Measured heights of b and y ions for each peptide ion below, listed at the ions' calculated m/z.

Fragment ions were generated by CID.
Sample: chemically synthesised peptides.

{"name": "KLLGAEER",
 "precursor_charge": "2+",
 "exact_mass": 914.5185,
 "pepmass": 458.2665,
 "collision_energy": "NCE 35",
 "mzs": [175.119, 242.186, 304.162, 337.677, 355.270, 371.211, 394.219, 412.292, 433.204, 483.329, 504.241, 561.263, 612.372, 674.347, 741.414, 787.431],
 "intensities": [10, 11, 6, 9, 8, 3, 4, 2, 4, 3, 4, 36, 6, 100, 14, 60],
 "assignment": ["y1", "b2", "y2", "y6++", "b3", "b7++", "y7++", "b4", "y3", "b5", "y4", "y5", "b6", "y6", "b7", "y7"]}

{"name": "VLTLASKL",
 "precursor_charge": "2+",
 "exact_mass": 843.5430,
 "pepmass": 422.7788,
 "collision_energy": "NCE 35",
 "mzs": [132.102, 213.160, 260.197, 314.207, 316.703, 347.229, 357.231, 498.329, 531.350, 585.361, 632.398, 713.456],
 "intensities": [8, 35, 8, 14, 5, 11, 19, 5, 16, 5, 100, 35],
 "assignment": ["y1", "b2", "y2", "b3", "y6++", "y3", "b7++", "b5", "y5", "b6", "y6", "b7"]}

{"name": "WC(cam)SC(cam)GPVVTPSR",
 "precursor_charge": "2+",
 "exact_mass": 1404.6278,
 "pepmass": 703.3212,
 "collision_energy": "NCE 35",
 "mzs": [262.151, 329.698, 347.117, 359.204, 406.735, 434.149, 460.251, 486.750, 530.266, 559.320, 594.180, 610.282, 651.201, 658.388, 755.441, 812.462, 847.323, 946.391, 972.493, 1047.439, 1059.525, 1219.556, 1231.523],
 "intensities": [1, 3, 19, 41, 1, 4, 100, 1, 2, 22, 9, 10, 11, 4, 20, 24, 10, 48, 13, 23, 67, 2, 4],
 "assignment": ["y2", "y6++", "b2", "y3", "y8++", "b3", "y4", "y9++", "y10++", "y5", "b4", "y11++", "b5", "y6", "y7", "y8", "b7", "b8", "y9", "b9", "y10", "y11", "b11"]}